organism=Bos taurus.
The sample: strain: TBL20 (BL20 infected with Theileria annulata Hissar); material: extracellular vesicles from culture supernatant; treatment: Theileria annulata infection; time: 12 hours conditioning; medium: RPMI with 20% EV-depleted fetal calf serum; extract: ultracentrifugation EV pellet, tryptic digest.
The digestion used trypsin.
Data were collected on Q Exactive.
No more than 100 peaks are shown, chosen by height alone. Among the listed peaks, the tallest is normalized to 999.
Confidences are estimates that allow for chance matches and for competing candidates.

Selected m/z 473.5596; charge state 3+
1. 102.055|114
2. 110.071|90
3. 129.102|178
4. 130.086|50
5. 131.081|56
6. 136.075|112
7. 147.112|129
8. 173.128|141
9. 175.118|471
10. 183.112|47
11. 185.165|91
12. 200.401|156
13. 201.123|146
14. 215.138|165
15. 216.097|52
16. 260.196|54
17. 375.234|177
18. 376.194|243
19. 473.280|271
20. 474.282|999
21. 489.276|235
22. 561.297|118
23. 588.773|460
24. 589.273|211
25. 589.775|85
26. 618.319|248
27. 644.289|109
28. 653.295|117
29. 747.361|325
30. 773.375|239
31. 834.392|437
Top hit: LESC[+57.0215]RPDADLSR
How sure: confident, 99%
Molecular formula: C56H95N19O22S
Calculated monoisotopic mass: 1417.6620 Da
Precursor mass error: -3.5 ppm
Explained intensity: 36%
Bond coverage: 6 of 11
Organism: Bos taurus
Peaks accounted for:
E immonium 102.055
y1 175.118
a2 215.138
y3 375.234
y5 561.297
y10^2 588.773
y10^2 isotope 589.273
y10^2 2nd isotope 589.775
y11-H2O^2 644.289
y11^2 653.295
y7 773.375